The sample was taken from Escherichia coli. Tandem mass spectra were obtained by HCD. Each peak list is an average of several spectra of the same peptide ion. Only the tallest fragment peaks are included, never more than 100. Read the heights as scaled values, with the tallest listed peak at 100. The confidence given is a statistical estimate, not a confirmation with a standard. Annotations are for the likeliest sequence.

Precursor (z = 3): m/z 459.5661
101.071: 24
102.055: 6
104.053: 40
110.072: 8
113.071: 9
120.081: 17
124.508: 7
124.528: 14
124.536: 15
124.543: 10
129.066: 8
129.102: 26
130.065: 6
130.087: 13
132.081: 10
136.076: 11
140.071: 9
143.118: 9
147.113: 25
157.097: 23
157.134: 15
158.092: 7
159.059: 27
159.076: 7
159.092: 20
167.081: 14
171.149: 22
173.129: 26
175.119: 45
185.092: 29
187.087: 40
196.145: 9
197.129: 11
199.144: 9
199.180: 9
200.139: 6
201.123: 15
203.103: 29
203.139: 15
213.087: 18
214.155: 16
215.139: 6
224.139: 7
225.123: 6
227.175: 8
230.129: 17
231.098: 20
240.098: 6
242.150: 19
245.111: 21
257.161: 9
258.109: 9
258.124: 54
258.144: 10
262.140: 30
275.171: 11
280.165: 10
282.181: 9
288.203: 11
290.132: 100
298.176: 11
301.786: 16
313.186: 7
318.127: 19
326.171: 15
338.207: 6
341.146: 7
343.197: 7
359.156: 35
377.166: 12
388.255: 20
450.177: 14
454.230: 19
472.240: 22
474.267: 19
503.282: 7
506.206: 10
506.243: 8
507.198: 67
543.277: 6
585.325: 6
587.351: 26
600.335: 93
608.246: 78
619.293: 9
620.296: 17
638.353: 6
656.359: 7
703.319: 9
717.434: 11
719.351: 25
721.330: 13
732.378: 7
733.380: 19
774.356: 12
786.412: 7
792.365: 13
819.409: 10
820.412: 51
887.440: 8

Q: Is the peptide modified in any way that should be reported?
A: Yes. What should be reported: carbamidomethylation on C10.

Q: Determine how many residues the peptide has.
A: The peptide is 12 residues long.

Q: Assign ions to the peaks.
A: 175.119 is y1, 450.177 is y3, 507.198 is y4, 608.246 is y5, 721.330 is y6, 792.365 is y7, 231.098 is b2, 359.156 is b3, 472.240 is b4, 585.325 is b5, 656.359 is b6, 158.092 is y1-NH3, 703.319 is y6-H2O, 774.356 is y7-H2O, 887.440 is y8-H2O, 213.087 is b2-H2O, 341.146 is b3-H2O, 454.230 is b4-H2O, 638.353 is b6-H2O, 203.103 is a2, 343.197 is internal-ALTG, 101.071 is Imm-Q, 102.055 is Imm-E

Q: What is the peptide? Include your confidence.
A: TEQILALTGC(cam)DR (0.99)

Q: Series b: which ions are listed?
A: b2, b3, b4, b5 and b6.